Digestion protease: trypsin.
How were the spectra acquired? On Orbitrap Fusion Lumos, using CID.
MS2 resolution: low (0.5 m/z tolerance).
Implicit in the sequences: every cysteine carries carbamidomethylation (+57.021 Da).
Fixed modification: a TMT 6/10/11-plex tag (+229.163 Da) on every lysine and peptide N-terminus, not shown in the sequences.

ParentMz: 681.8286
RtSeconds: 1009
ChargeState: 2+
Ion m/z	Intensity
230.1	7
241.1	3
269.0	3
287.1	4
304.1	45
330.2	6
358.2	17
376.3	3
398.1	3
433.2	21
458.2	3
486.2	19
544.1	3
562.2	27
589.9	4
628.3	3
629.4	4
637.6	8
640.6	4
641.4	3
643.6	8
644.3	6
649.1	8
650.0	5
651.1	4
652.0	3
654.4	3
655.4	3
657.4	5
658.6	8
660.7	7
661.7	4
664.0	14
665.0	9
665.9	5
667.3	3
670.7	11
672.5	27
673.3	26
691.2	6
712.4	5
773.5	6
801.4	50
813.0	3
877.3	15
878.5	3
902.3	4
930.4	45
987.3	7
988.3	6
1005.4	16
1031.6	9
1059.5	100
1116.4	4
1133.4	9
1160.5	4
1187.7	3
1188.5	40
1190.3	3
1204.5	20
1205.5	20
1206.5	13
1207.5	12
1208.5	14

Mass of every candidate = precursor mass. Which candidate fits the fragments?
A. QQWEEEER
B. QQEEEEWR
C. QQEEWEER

A. b and y ion matches: 13 for A, 5 for B and 9 for C.

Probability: 0.99
Peak assignments:
  304.1 y(2)+
  433.2 y(3)+
  562.2 y(4)+
  691.2 y(5)+
  877.3 y(6)+
  1005.4 y(7)+
  358.2 b(1)+
  486.2 b(2)+
  801.4 b(4)+
  930.4 b(5)+
  1059.5 b(6)+
  1188.5 b(7)+
  287.1 y(2)-NH3+
  987.3 y(7)-H2O+
  654.4 b(3)-H2O+
  330.2 a(1)+
  458.2 a(2)+
  644.3 a(3)+
  1160.5 a(7)+
  878.5 y(6)+ 13C